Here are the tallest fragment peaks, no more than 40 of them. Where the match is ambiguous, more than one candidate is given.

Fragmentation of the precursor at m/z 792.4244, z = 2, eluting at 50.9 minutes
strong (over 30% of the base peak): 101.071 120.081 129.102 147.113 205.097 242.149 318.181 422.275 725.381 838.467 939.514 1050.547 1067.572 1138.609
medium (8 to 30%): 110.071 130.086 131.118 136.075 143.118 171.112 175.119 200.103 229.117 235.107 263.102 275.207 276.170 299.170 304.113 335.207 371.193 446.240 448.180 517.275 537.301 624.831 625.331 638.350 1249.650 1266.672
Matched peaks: [(101.071, "imm Q"), (120.081, "imm F"), (129.102, "y1-H2O"), (130.086, "y1-NH3"), (143.118, "internal GI-CO"), (147.113, "y1"), (171.112, "internal GI"), (200.103, "internal QA"), (205.097, "b2"), (235.107, "internal DF-CO"), (242.149, "internal IQ"), (263.102, "internal DF"), (275.207, "y2"), (276.170, "internal FK"), (299.170, "internal GIQ"), (304.113, "internal STD"), (318.181, "b3"), (422.275, "y3"), (446.240, "b4"), (517.275, "b5"), (537.301, "y4"), (624.831, "y11-H2O^2+"), (625.331, "y11-H2O^2+ M+1"), (638.350, "y5"), (725.381, "y6"), (838.467, "y7"), (939.514, "y8"), (1050.547, "y9-NH3"), (1067.572, "y9"), (1138.609, "y10"), (1249.650, "y11-NH3"), (1266.672, "y11")]
Top hit: FGIQAQTISTDFKK
Confidence: near certain, 99%
Runners-up: none
Chemical formula: C72H114N18O22 | Monoisotopic mass: 1582.8355 Da | Intensity explained: 87% | Protein match: Proteasome subunit beta type-3 (Prosbeta3, Q9XYN7) | Protein positions: 28-41

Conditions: Biological source: Drosophila melanogaster. Proteolysis: trypsin. Measured on Q Exactive (HCD).